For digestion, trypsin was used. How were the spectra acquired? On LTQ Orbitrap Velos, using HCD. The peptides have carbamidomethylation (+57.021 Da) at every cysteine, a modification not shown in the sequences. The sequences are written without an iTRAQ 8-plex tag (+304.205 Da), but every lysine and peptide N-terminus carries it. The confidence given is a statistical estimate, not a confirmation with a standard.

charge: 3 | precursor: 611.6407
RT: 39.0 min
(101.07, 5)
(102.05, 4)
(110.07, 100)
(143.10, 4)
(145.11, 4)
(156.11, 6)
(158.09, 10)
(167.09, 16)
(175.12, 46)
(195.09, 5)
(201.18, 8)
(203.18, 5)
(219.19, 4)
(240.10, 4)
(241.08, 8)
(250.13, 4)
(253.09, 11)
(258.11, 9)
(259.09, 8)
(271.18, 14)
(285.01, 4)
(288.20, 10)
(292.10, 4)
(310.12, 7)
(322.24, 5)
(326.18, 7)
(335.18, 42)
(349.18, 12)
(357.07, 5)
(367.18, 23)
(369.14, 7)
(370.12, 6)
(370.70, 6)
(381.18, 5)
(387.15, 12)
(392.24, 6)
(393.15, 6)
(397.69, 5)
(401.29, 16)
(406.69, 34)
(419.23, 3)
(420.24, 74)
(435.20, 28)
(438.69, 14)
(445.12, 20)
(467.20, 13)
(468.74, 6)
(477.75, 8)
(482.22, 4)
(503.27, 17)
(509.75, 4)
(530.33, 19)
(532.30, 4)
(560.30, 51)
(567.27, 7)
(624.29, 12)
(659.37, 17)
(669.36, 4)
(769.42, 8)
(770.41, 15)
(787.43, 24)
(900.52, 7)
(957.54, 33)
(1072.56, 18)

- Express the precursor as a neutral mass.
  The value is 1831.900 Da, the product of (m/z − 1.00728) and 3.

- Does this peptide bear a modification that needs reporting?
  Yes; oxidation on M2.

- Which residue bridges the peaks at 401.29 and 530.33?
  The gap equals 129.04 and corresponds to glutamate (E), which has a residue mass of 129.04.

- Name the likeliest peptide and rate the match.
  DM[+15.9949]GHDGIQEEILR - 0.99

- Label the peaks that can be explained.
  - imm. H, 110.07
- b1+, 420.24
- b3-CH4SO+, 560.30
- y1+, 175.12
- y8+, 957.54
- y6+, 787.43
- y4+, 530.33
- y9+, 1072.56
- y5+, 659.37
- b2-CH4SO+, 503.27
- y3+, 401.29
- internal GH-CO, 167.09
- y6-NH3+, 770.41
- b5++, 438.69
- y2-NH3+, 271.18
- b6++, 467.20
- b3+, 624.29
- internal QEE, 387.15
- internal HD, 253.09
- y2+, 288.20
- y1-NH3+, 158.09
- internal QE, 258.11
- y6-H2O+, 769.42
- internal EE, 259.09
- internal EE-H2O, 241.08
- internal QEE-H2O, 369.14
- y7+, 900.52
- b2+, 567.27
- internal GHD, 310.12
- a1+, 392.24
- b4++, 381.18
- internal GH, 195.09
- imm. Q, 101.07
- internal QE-H2O, 240.10
- imm. E, 102.05

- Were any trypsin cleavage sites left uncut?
  It has none.

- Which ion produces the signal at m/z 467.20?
  Assignment for m/z 467.20: b6++, i.e. the first 6 residues (DMGHDG), charge 2+.